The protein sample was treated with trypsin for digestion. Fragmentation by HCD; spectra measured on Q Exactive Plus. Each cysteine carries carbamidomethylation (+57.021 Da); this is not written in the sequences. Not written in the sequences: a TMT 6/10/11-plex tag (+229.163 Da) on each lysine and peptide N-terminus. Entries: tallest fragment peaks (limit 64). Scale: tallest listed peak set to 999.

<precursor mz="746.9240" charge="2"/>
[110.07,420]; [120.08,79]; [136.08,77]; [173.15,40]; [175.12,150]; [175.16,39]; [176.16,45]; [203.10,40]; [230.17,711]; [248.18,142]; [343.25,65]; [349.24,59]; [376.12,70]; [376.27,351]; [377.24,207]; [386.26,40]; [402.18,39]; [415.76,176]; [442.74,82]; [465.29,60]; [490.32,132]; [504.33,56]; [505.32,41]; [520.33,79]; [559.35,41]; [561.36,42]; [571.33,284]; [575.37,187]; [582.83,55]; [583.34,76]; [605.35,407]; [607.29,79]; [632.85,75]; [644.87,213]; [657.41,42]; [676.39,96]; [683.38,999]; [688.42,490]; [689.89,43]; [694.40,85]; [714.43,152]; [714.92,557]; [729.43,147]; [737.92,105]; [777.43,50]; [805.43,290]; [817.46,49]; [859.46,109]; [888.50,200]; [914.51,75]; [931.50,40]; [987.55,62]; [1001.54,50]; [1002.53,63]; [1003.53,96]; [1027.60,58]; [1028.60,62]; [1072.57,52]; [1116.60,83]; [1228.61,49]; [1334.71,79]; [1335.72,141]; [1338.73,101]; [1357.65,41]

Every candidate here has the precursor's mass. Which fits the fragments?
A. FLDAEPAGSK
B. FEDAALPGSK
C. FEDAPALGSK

Option A, FLDAEPAGSK.

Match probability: 99%
Fragment annotation: {"230.17": "tag ion", "688.42": "y5", "605.35": "b3", "376.27": "y1", "805.43": "b5", "377.24": "b1", "888.50": "y7", "490.32": "b2", "737.92": "precursor-H2O 2+", "1003.53": "y8", "676.39": "b4", "1116.60": "y9", "520.33": "y3", "120.08": "Imm-F", "349.24": "a1", "777.43": "a5", "817.46": "y6"}